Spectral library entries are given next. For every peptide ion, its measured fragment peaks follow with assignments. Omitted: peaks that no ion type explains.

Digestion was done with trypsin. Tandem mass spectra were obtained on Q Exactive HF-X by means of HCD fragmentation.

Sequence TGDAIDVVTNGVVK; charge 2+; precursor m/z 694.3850
  129.104 : 0.15 (y1-H2O)
  131.083 : 0.05 (a2)
  147.115 : 0.10 (y1)
  159.079 : 0.18 (b2)
  244.096 : 0.08 (int(GDA))
  246.185 : 0.11 (y2)
  274.107 : 0.73 (b3)
  317.151 : 0.11 (a4)
  327.133 : 0.10 (b4-H2O)
  345.145 : 0.74 (b4)
  402.278 : 0.09 (y4)
  430.237 : 0.24 (a5)
  440.222 : 0.06 (b5-H2O)
  458.232 : 0.13 (b5)
  516.323 : 0.09 (y5)
  573.256 : 0.09 (b6)
  617.371 : 0.29 (y6)
  716.441 : 0.45 (y7)
  815.511 : 0.25 (y8)
  930.538 : 1.00 (y9)
  1043.625 : 0.28 (y10)
  1114.667 : 0.10 (y11)
Probability correct: 0.99

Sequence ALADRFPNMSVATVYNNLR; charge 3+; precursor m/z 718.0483
  104.055 : 0.24 (immonium M)
  120.083 : 0.07 (immonium F)
  136.078 : 0.06 (immonium Y)
  157.136 : 0.40 (a2)
  175.122 : 0.10 (y1)
  185.131 : 0.26 (b2)
  212.106 : 0.05 (int(PN))
  443.241 : 0.08 (b8++)
  466.758 : 0.06 (y8-H2O++)
  508.759 : 0.11 (b9++)
  516.295 : 0.24 (y4)
  527.298 : 0.07 (b5)
  543.271 : 0.28 (b10-H2O++)
  552.276 : 0.15 (b10++)
  592.805 : 0.09 (b11-H2O++)
  674.371 : 0.11 (b6)
  679.361 : 1.00 (y5)
  778.431 : 0.32 (y6)
  879.480 : 0.60 (y7)
  885.470 : 0.20 (b8)
  932.507 : 0.13 (y8-H2O)
  950.518 : 0.67 (y8)
  975.505 : 0.07 (y17-H2O++)
  984.507 : 0.18 (y17++)
  1016.512 : 0.10 (b9)
  1049.588 : 0.14 (y9)
  1085.534 : 0.19 (b10-H2O)
  1103.545 : 0.19 (b10)
  1136.626 : 0.08 (y10)
  1174.614 : 0.06 (a11)
  1202.615 : 0.09 (b11)
Probability correct: 0.99

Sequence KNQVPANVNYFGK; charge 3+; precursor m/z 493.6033
  113.073 : 0.38 (b2-H2O++)
  120.083 : 0.65 (immonium F)
  129.104 : 1.00 (y1-H2O)
  130.088 : 0.25 (y1-NH3)
  136.078 : 0.32 (immonium Y)
  147.115 : 0.38 (y1)
  204.137 : 0.21 (y2)
  283.145 : 0.14 (int(PAN))
  351.207 : 0.20 (y3)
  371.209 : 0.14 (b3)
  470.281 : 0.40 (b4)
  628.318 : 0.21 (y5)
  638.372 : 0.14 (b6)
Probability correct: 0.99

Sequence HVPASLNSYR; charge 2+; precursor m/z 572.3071
  110.073 : 0.18 (immonium H)
  136.077 : 0.02 (immonium Y)
  175.121 : 0.05 (y1)
  209.143 : 0.77 (a2)
  237.138 : 0.60 (b2)
  454.242 : 0.04 (y8++)
  563.299 : 0.02 (parent-H2O++)
  563.789 : 0.02 (parent-NH3++)
  739.381 : 0.02 (y6)
  810.421 : 0.01 (y7)
  890.455 : 0.03 (y8-NH3)
  907.475 : 1.00 (y8)
  1006.548 : 0.03 (y9)
Probability correct: 0.99

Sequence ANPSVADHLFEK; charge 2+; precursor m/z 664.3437
  120.083 : 0.09 (immonium F)
  129.104 : 0.25 (y1-H2O)
  130.088 : 0.08 (y1-NH3)
  147.115 : 0.23 (y1)
  157.099 : 0.09 (int(PS-CO))
  167.084 : 0.06 (int(PS-H2O))
  169.063 : 0.13 (b2-NH3)
  185.094 : 0.17 (int(PS))
  186.090 : 0.29 (b2)
  258.148 : 0.07 (y2-H2O)
  276.160 : 0.08 (y2)
  352.166 : 0.07 (b4-H2O)
  423.232 : 0.08 (y3)
  523.278 : 0.10 (y9++)
  562.798 : 0.10 (y10-H2O++)
  571.803 : 1.00 (y10++)
  620.318 : 0.07 (y11-NH3++)
  673.376 : 0.15 (y5)
  788.406 : 0.09 (y6)
  859.441 : 0.29 (y7)
  958.511 : 0.19 (y8)
  1045.548 : 0.19 (y9)
  1142.598 : 0.26 (y10)
Probability correct: 0.99